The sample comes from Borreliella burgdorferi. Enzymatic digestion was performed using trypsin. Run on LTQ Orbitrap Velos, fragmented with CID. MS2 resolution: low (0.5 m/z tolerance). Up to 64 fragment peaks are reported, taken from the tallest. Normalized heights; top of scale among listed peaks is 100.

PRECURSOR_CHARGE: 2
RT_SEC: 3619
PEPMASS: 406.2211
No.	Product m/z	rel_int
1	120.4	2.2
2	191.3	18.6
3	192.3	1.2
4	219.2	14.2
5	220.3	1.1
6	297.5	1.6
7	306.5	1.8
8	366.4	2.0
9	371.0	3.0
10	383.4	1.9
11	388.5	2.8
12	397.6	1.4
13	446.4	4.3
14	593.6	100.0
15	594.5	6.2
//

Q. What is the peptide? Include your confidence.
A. AFFEKGI
Assignment confidence: 95%

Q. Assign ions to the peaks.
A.
120.4	imm(F)
191.3	a2
219.2	b2
371.0	y6++
446.4	y4
593.6	y5
594.5	y5 isotope

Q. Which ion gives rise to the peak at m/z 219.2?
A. The peak at m/z 219.2 is the ion b2, which here means the first 2 residues (AF), charge 1+.

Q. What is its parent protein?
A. Probable M18 family aminopeptidase 2 (apeB, O51572), residues 417 to 423.